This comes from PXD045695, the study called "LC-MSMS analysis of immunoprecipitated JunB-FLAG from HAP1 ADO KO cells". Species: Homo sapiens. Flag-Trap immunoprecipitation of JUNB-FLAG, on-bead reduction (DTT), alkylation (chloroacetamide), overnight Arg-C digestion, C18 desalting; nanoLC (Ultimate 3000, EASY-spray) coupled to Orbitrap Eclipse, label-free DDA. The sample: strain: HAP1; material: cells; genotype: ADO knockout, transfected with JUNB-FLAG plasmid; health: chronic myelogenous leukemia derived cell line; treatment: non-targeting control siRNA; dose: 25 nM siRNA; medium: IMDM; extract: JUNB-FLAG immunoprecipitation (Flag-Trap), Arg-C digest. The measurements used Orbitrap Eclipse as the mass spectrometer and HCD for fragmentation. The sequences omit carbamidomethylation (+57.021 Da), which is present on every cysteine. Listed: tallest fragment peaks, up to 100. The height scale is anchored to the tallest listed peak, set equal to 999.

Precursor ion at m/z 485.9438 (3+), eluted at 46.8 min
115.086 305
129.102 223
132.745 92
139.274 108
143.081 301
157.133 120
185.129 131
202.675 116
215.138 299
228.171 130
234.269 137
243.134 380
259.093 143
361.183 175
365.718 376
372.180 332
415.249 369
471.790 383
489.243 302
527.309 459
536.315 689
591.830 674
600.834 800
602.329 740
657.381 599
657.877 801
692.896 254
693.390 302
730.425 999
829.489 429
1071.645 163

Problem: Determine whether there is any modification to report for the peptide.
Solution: No reportable modification.

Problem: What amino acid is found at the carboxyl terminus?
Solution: R, arginine.

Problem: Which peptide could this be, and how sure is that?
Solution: AALEELVKLQGER
Confidence in the match: 99%

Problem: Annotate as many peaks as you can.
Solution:
115.086	a2
143.081	b2
157.133	int AL-CO
185.129	int AL
215.138	int LE-CO
228.171	a3
243.134	int LE
259.093	int EE
361.183	y3
365.718	y6++
372.180	int LEE
415.249	y7++
471.790	y8++
489.243	y4
527.309	y9-H2O++
536.315	y9++
591.830	y10-H2O++
600.834	y10++
602.329	y5
657.381	y11++
657.877	y11++ M+1
692.896	y12++
730.425	y6
829.489	y7

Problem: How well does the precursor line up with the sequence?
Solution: Computed m/z 485.9437, giving +0.2 ppm error.

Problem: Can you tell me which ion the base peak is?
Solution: The peak at m/z 730.425 is the ion y6, which here means the last 6 residues (KLQGER), charge 1+.

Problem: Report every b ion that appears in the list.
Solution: b2.

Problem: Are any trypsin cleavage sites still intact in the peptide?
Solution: Yes; the enzyme missed 1, after K8.